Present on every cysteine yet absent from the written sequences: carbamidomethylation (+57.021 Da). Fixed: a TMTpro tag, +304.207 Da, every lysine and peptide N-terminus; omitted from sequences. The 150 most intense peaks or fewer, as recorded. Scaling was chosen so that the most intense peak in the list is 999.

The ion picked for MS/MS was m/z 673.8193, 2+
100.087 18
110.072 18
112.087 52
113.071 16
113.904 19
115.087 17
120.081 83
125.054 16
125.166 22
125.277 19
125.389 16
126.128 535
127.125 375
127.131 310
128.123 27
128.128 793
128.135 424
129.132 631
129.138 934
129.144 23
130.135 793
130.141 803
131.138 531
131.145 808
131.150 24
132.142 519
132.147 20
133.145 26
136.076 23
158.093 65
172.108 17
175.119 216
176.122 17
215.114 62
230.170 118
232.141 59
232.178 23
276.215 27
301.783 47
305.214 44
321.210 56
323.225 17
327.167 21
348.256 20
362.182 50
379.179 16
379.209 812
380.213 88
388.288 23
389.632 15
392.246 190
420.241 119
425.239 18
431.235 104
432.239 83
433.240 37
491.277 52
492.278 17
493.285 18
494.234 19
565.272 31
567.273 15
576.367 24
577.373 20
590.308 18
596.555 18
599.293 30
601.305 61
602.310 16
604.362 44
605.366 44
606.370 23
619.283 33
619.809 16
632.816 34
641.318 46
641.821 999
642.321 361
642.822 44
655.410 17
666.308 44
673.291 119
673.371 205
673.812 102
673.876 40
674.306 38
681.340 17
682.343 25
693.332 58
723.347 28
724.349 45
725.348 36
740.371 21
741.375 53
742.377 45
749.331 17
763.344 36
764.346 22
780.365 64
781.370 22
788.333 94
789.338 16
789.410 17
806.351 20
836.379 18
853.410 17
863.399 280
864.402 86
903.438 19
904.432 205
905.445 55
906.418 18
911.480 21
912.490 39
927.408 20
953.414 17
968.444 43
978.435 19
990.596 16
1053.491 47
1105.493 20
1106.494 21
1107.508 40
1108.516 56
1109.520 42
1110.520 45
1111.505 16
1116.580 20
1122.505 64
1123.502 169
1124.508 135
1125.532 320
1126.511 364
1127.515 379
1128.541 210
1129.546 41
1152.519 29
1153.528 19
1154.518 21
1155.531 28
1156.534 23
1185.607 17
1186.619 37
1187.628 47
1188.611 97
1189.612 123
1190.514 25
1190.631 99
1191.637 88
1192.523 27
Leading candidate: DM[+15.9949]SQADFGR (prob. 0.99)
PTMs: oxidation on M2
Chemical formula: C49[13C]7H88N14[15N]2O20S
Monoisotopic mass: 1345.6257 Da
Precursor mass error: -1.2 ppm
Measured neutral mass: 1345.624 Da
Residues the ladder does not order: none
Peaks accounted for: precursor-CH4SO++ at 641.821 | tag reporter at 129.138 | y3 at 379.209 | tag reporter at 131.145 | tag reporter at 130.141 | tag reporter at 130.135 | tag reporter at 128.128 | tag reporter at 129.132 | tag reporter at 126.128 | tag reporter at 131.138 | tag reporter at 132.142 | tag reporter at 128.135 | tag reporter at 127.125 | precursor-CH4SO++ 13C at 642.321 | tag reporter at 127.131 | y8-CH4SO at 863.399 | y1 at 175.119 | b6-CH4SO at 904.432 | a1 at 392.246 | b1 at 420.241 | y3 13C at 380.213 | y8-CH4SO 13C at 864.402 | imm(F) at 120.081 | y1-NH3 at 158.093 | y7 at 780.365 | y2-NH3 at 215.114 | y2 at 232.141 | y6 at 693.332 | imm(R-NH3) at 112.087 | y3-NH3 at 362.182 | tag ion at 305.214 | precursor-CH4SO++ 13C2 at 642.822 | y7-NH3 at 763.344 | y5 at 565.272 | b8-H2O 13C at 1155.531 | tag reporter at 128.123 | tag reporter at 133.145 | tag reporter at 131.150 | b8-H2O 13C2 at 1156.534 | tag reporter at 129.144 | y7-NH3 13C at 764.346 | y7 13C at 781.370 | b8-H2O at 1154.518 | tag reporter at 132.147 | y8 at 927.408 | y4 at 494.234 | b5-NH3 at 836.379 | b3-CH4SO at 590.308 | b5-CH4SO at 789.410 | b5 at 853.410 | y1 13C at 176.122 | b2 at 567.273

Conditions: The sample material stems from Arabidopsis thaliana. For digestion, trypsin was used. How were the spectra acquired? On Q Exactive HF, using HCD.